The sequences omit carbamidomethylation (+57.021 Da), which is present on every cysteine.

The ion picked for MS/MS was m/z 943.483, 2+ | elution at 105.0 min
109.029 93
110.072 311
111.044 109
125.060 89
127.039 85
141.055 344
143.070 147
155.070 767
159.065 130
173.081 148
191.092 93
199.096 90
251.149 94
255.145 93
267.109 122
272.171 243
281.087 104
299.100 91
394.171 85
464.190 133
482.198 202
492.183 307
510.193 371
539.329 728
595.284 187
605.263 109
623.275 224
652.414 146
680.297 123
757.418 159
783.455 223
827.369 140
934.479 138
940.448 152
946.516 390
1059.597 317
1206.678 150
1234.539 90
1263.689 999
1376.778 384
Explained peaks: y(2) 272.171; y(5) 539.329; y(6) 652.414; y(7) 783.455; y(8) 946.516; y(9) 1059.597; y(10) 1206.678; y(11) 1263.689; y(12) 1376.778; y(13)^2+ 757.418; b(4) 510.193; b(5) 623.275; b(6) 680.297; b(7) 827.369; b(8) 940.448; b(10) 1234.539; y(2)-NH3 255.145; b(4)-H2O 492.183; b(5)-H2O 605.263; a(4) 482.198; a(5) 595.284; prec-H2O^2+ 934.479; internal-HL 251.149; internal-EH 267.109; immonium H 110.072
Best match: ENEHLGFLYMIPAVPR
Posterior probability: 99%
Modified residues: none | Formula: C87H132N22O23S | Monoisotopic mass: 1884.9556 Da | Cleavages seen: 10 of 15 | Protein match: Dynein axonemal heavy chain 6 (DNAH6, Q9C0G6) | Protein positions: 195-210 | Protein's organism: Homo sapiens | Observed mass: 1884.951 Da | Order not shown by the fragments: E1-E3, P12-V14, P15-R16

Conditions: Derived from Homo sapiens. Digestion enzyme: trypsin. Fragmentation: HCD.